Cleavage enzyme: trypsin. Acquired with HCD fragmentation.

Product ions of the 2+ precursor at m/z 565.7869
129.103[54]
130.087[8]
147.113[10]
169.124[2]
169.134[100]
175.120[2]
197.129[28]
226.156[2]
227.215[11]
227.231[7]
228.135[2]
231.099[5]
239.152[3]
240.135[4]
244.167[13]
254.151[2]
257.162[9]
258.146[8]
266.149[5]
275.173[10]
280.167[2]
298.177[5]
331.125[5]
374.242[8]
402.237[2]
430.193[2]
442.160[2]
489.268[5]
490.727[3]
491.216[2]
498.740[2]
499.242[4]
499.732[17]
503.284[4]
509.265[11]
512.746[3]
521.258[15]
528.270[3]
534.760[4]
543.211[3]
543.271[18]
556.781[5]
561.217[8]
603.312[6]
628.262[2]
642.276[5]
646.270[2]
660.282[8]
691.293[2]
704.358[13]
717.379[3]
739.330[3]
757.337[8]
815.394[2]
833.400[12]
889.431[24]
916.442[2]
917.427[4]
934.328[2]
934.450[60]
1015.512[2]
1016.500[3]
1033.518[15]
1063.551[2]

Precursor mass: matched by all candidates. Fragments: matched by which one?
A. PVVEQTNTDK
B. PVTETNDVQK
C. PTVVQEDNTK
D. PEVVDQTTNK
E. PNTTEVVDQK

The answer is B, PVTETNDVQK. The counts of b and y ions that match are 4 for A, 13 for B, 4 for C, 2 for D and 5 for E.

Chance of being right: 99%
Fragment ions:
129.103 → y1-H2O
130.087 → y1-NH3
147.113 → y1
169.134 → a2
197.129 → b2
228.135 → int. VQ
231.099 → int. TE
257.162 → y2-H2O
258.146 → y2-NH3
275.173 → y2
280.167 → b3-H2O
298.177 → b3
331.125 → int. TND
374.242 → y3
430.193 → int. TNDV
489.268 → y4
528.270 → b5
556.781 → prec-H2O^2+
603.312 → y5
704.358 → y6
739.330 → b7-H2O
757.337 → b7
815.394 → y7-H2O
833.400 → y7
916.442 → y8-H2O
917.427 → y8-NH3
934.450 → y8
1015.512 → y9-H2O
1016.500 → y9-NH3
1033.518 → y9